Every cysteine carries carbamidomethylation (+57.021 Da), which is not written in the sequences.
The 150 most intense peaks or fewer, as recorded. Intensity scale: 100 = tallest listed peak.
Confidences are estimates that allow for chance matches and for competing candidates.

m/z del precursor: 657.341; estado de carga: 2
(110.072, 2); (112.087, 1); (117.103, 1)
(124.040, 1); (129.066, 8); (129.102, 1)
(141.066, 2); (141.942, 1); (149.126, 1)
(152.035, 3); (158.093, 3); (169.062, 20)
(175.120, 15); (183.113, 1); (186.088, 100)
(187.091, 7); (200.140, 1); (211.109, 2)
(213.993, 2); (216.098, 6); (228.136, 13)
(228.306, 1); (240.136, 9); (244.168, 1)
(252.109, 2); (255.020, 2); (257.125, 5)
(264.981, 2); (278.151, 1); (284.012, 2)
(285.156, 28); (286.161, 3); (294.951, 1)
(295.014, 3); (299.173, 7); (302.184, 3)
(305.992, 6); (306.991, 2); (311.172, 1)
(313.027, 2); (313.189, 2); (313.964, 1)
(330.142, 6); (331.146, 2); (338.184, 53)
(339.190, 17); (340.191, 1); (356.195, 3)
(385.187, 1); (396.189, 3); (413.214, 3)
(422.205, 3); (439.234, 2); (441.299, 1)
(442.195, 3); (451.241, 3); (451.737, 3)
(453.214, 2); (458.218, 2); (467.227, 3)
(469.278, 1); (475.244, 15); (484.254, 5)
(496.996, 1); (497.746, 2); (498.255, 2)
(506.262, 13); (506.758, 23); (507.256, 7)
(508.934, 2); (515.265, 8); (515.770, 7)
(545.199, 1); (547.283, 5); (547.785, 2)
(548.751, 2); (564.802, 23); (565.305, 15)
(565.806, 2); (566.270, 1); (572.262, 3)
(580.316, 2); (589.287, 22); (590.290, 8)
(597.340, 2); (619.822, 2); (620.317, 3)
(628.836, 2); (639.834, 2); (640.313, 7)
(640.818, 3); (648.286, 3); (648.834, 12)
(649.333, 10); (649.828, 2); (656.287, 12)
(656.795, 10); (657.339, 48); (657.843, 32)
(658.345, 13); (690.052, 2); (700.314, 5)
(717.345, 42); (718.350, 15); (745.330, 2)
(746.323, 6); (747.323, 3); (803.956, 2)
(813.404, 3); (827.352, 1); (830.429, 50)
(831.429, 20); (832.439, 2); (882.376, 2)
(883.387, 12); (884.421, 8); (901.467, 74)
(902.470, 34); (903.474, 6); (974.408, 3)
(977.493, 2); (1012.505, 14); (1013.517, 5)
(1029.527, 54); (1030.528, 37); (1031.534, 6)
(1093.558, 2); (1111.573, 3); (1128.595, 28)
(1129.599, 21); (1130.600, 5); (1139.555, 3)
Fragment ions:
ion	m/z
y1	175.12
y2	338.18
y3	475.24
y4	589.29
y5	717.35
y6	830.43
y7	901.47
y7^2+	451.24
y8	1029.53
y8^2+	515.27
y9	1128.60
y9^2+	564.80
y10^2+	628.84
b2	186.09
b3	285.16
b4	413.21
b5	484.25
b6	597.34
b10	1139.56
y3-NH3	458.22
y4-NH3	572.26
y5-NH3	700.31
y6-NH3	813.40
y8-NH3	1012.51
y8-NH3^2+	506.76
y9-NH3	1111.57
y10-NH3^2+	620.32
b2-NH3	169.06
b4-NH3	396.19
b5-NH3	467.23
b6-NH3	580.32
a2	158.09
precursor-NH3^2+	648.83
precursor^2+	657.34
internal-QV-CO	200.14
internal-QV	228.14
internal-NH	252.11
internal-VQA	299.17
internal-QAL	313.19
internal-QVQ	356.20
H immonium	110.07
R-NH3 immonium	112.09
b2 isotope	187.09
b3 isotope	286.16
y2 isotope	339.19
y2 2nd isotope	340.19
y8-NH3^2+ isotope	507.26
y8^2+ isotope	515.77
y9^2+ isotope	565.31
y9^2+ 2nd isotope	565.81
y4 isotope	590.29
precursor-NH3^2+ isotope	649.33
precursor^2+ isotope	657.84
precursor^2+ 2nd isotope	658.35
y5 isotope	718.35
y6 isotope	831.43
y6 2nd isotope	832.44
y7 isotope	902.47
y7 2nd isotope	903.47
y8-NH3 isotope	1013.52
y8 isotope	1030.53
y8 2nd isotope	1031.53
y9 isotope	1129.60
y9 2nd isotope	1130.60
Top candidate: GQVQALQNHYR (confident)
Elemental formula: C56H88N20O17; Calculated monoisotopic mass: 1312.6636 Da; Explained intensity: 82%; Species: Homo sapiens; Observed mass: 1312.667 Da

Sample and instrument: The sample was sourced from Homo sapiens. Fragmentation: HCD.